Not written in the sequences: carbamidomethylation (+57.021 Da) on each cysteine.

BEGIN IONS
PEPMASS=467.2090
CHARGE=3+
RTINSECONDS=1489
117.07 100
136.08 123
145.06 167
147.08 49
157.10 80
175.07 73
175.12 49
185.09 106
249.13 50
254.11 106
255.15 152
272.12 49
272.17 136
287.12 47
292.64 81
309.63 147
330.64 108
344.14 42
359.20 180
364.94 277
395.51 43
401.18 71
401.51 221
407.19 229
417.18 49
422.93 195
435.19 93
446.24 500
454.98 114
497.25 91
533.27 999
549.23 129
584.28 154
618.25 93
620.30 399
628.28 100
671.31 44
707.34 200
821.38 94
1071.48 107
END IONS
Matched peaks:
mz,ion
175.12,y1
272.17,y2
359.20,y3
446.24,y4
533.27,y5
620.30,y6
707.34,y7
821.38,y8
1071.48,y10
628.28,y12^2+
145.06,b2
255.15,y2-NH3
117.07,a2
147.08,internal-SS-CO
157.10,internal-SP-CO
175.07,internal-SS
185.09,internal-SP
254.11,internal-SPS-H2O
272.12,internal-SPS
435.19,internal-PSSY
549.23,internal-PSSYN
136.08,immonium Y
Likeliest peptide: GSPSSYNSSSSSPR (confident)
Backbone bonds with an ion: 10 of 13
From protein: Epsin-3 (EPN3, Q9H201)
Protein positions: 181-194
Species: Homo sapiens
Precursor neutral mass: 1398.605 Da

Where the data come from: Taxon: Homo sapiens. The sample was digested using trypsin. Fragmentation was done with HCD.